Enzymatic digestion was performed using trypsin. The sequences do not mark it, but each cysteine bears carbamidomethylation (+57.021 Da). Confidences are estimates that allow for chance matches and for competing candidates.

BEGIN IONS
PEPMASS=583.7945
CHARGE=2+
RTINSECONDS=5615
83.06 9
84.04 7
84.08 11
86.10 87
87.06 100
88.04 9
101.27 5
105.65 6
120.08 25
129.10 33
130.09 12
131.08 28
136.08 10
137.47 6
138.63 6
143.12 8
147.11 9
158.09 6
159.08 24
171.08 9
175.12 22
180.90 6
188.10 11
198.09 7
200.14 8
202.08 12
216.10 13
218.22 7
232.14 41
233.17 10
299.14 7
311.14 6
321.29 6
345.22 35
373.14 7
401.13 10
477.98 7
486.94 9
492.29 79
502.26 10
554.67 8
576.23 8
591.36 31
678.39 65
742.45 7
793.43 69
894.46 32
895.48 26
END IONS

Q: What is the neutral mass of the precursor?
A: 1165.574 Da, obtained as 2 × (m/z − 1.00728).

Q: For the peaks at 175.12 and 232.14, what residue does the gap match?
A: gap=57.02; residue=glycine (G); residue mass=57.02

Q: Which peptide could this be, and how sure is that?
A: ASNTDSVFIGR
Estimated confidence: 0.99

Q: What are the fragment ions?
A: {"immonium L/I": 86.10, "immonium N": 87.06, "immonium D": 88.04, "immonium F": 120.08, "a2": 131.08, "y1-NH3": 158.09, "b2": 159.08, "y1": 175.12, "internal NT-CO": 188.10, "internal SN": 202.08, "internal NT": 216.10, "y2": 232.14, "y3": 345.22, "y4": 492.29, "b6": 576.23, "y5": 591.36, "y6": 678.39, "y7": 793.43}